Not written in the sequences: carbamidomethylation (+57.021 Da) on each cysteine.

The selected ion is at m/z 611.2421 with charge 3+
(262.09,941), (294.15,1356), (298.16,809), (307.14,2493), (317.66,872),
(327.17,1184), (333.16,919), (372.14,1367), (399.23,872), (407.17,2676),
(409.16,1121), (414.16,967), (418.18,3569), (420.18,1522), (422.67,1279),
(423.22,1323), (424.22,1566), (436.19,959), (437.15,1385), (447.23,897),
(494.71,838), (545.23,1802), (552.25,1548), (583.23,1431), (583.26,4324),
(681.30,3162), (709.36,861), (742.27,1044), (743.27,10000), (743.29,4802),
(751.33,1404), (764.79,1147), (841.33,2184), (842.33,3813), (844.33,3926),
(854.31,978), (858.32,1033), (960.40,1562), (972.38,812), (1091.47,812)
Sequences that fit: {"VWHEECFTCFECK": "99%"}
Modified residues: only the fixed ones
Elemental formula: C80H110N20O24S3
Backbone bonds with an ion: 8 of 12
Neutral mass: 1830.704 Da
Order not fixed by the main ion series: V1-H3, F10-E11, C12-K13
Annotation:
(262.09,941) TC internal, (294.15,1356) none, (298.16,809) none, (307.14,2493) y2, (317.66,872) none,
(327.17,1184) none, (333.16,919) none, (372.14,1367) y5++, (399.23,872) none, (407.17,2676) none,
(409.16,1121) CFT internal, (414.16,967) y6-NH3++, (418.18,3569) y3-H2O, (420.18,1522) none, (422.67,1279) y6++,
(423.22,1323) b3, (424.22,1566) none, (436.19,959) none, (437.15,1385) ECF internal, (447.23,897) none,
(494.71,838) b7++, (545.23,1802) b8++, (552.25,1548) b4, (583.23,1431) none, (583.26,4324) y4,
(681.30,3162) b5, (709.36,861) none, (742.27,1044) none, (743.27,10000) none, (743.29,4802) y5,
(751.33,1404) none, (764.79,1147) y11-H2O++, (841.33,2184) b6, (842.33,3813) none, (844.33,3926) y6,
(854.31,978) none, (858.32,1033) y12-NH3++, (960.40,1562) none, (972.38,812) none, (1091.47,812) none

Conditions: The study characterises the host–parasite interface between Ligula intestinalis plerocercoids and their fish host, the common bream. Proteomes of tegumental washes from the parasite surface and of body cavity washes from infected and uninfected bream were compared, with each sample run in duplicate. Recorded for this sample: extract: PBS wash with protease inhibitors. Digestion enzyme: trypsin. The instrument was timsTOF Pro.